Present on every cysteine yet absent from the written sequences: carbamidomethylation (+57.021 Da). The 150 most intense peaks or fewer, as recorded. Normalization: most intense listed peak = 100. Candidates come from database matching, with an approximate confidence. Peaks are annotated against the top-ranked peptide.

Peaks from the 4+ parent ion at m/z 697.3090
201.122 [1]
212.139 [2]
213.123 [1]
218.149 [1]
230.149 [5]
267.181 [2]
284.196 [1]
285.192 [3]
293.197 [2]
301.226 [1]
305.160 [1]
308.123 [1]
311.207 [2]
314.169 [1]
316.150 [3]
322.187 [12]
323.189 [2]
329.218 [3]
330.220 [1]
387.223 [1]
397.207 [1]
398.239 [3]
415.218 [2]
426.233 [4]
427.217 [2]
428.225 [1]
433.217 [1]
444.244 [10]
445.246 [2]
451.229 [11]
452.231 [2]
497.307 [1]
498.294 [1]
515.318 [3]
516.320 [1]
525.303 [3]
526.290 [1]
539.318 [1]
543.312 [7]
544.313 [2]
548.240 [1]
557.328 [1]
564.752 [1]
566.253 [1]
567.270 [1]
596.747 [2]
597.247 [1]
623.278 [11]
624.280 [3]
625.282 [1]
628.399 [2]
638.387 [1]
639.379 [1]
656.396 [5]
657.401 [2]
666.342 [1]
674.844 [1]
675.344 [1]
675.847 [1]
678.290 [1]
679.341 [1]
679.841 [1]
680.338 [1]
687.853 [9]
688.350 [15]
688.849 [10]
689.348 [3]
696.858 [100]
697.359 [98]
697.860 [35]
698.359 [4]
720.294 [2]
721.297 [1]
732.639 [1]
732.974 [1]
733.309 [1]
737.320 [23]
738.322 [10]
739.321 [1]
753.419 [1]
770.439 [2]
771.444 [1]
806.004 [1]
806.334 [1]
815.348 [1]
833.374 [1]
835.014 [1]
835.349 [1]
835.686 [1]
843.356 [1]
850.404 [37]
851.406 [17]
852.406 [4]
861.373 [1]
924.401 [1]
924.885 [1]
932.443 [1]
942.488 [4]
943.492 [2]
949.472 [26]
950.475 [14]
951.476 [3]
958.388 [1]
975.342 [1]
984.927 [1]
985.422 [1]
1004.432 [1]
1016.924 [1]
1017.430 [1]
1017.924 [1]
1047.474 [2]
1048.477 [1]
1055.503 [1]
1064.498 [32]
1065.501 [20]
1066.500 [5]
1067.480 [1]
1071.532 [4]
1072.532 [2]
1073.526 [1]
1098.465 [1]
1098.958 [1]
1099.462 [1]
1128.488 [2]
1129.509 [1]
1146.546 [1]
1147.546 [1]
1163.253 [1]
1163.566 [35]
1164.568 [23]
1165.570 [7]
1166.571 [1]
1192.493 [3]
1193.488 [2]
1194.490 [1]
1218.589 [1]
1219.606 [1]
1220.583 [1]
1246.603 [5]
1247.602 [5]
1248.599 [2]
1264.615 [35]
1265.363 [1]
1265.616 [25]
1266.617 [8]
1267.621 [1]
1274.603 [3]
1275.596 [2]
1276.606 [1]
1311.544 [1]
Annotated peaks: [(218.149, "y2 +AK"), (567.270, "y5 +YGE"), (843.356, "y7 +M[Oxidation]E"), (958.388, "y8 +D"), (1192.493, "y10 +PH"), (596.747, "y10++"), (815.348, "y14++"), (924.401, "y16++ +SM"), (1016.924, "y18++ +GQ"), (678.290, "y18+++"), (1098.465, "y19++ +Y"), (732.639, "y19+++"), (806.004, "y21+++ +GY"), (835.014, "y22+++ +S"), (284.196, "b3 +LGI"), (201.122, "y2-NH3"), (1128.488, "y10-CH4SO"), (564.752, "y10-CH4SO++"), (806.334, "y14-H2O++"), (984.927, "y18-CH4SO++"), (1311.544, "b24-H2O++"), (597.247, "y10++ isotope"), (732.974, "y19+++ isotope"), (733.309, "y19+++ 2nd isotope"), (835.349, "y22+++ isotope"), (835.686, "y22+++ 2nd isotope"), (985.422, "y18-CH4SO++ isotope"), (1017.430, "y18++ isotope"), (1017.924, "y18++ 2nd isotope"), (1098.958, "y19++ isotope"), (1099.462, "y19++ 2nd isotope"), (1193.488, "y10 isotope"), (1194.490, "y10 2nd isotope")]
Best hit: LGISGYYGQSMHNSVPHDM[Oxidation]EYGEAK, 0.90
Modified residues: oxidation on M19; Formula: C120H176N32O41S2; Intensity explained: 4%; Bonds covered: 11 of 24; Protein: Uncharacterized protein (PBR_0667, D8DZR0); Protein positions: 253-277; Organism: Segatella baroniae; Neutral mass: 2785.207 Da; Order taken from the database: L1-I3, G5-Y6, G8-Q9, S10-M11, H12-V15, P16-H17, M19-E20, Y21-E23, A24-K25
Probable co-eluting peptide: KTVDVLNGDEFR (2+), giving b2 230.149, y2 322.187, b3 329.218, b4 444.244, y3 451.229, b5 543.312, y4 566.253, y5 623.278, b6 656.396, y6 737.320, b7 770.439, y7 850.404, b9 942.488, y8 949.472, y9 1064.498, b10 1071.532, y10 1163.566, y11 1264.615

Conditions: The material is from Segatella baroniae B14. Conditions of this sample: strain: B14; material: cells; medium: M2-B. Proteolytic enzyme: trypsin. Mass spectrometer Q Exactive HF, fragmentation HCD.